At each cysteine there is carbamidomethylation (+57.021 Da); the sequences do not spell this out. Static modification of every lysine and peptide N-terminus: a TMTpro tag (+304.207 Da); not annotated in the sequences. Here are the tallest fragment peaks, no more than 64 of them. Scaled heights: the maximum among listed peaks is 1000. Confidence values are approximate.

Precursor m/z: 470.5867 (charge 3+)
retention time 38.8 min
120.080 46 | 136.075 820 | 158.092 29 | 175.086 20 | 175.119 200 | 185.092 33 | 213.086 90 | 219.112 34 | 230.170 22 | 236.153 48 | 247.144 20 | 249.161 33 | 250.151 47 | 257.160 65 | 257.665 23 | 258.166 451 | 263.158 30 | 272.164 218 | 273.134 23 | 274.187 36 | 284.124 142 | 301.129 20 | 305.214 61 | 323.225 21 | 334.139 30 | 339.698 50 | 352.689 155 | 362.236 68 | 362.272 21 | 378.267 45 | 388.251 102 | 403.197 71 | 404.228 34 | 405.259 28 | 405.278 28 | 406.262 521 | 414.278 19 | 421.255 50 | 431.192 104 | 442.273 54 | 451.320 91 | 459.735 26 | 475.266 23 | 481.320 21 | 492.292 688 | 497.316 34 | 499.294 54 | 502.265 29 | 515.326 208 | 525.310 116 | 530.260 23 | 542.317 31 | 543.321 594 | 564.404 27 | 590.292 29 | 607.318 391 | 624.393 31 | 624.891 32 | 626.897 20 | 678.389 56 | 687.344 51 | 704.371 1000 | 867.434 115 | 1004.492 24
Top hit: THYPDAFVR
Assignment confidence: 0.99
Molecular formula: C59[13C]7H97N15[15N]2O17
Error: -2.9 ppm
Explained intensity: 81%
Bonds covered: 8 of 8
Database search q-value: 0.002
Observed mass: 1408.738 Da
Peak assignments: y6 (704.37), Y immonium (136.08), y4 (492.29), b2 (543.32), b1 (406.26), y5 (607.32), b2++ (272.16), a2 (515.33), y1 (175.12), y6++ (352.69), internal-PDA (284.12), b2-H2O (525.31), y7 (867.43), internal-PDAF (431.19), internal-PD (213.09), y2-NH3 (257.16), cleaved tag (305.21), a3 (678.39), y6-NH3 (687.34), y3 (421.26), F immonium (120.08), a1 (378.27), y2 (274.19), y3-NH3 (404.23), internal-AF (219.11), internal-PD-CO (185.09), b2-H2O++ (263.16), internal-DAF (334.14), y1-NH3 (158.09), y5-NH3 (590.29), b5++ (459.74), y8 (1004.49), y4-NH3 (475.27), internal-HY-CO (273.13), internal-PDAFV (530.26), internal-HY (301.13), internal-FV (247.14)

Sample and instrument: In terms of species, the sample is from Homo sapiens. Recorded for this sample: strain: SK-N-BE(2)C; material: cells; medium: DMEM with 10% fetal bovine serum; mixed conditions: Regorafenib vs DMSO vehicle, DHODH shRNA knockdown vs LacZ control; fraction: fraction 7. Proteins were digested with trypsin. The instrument was Orbitrap Fusion Lumos, and the fragmentation method was HCD.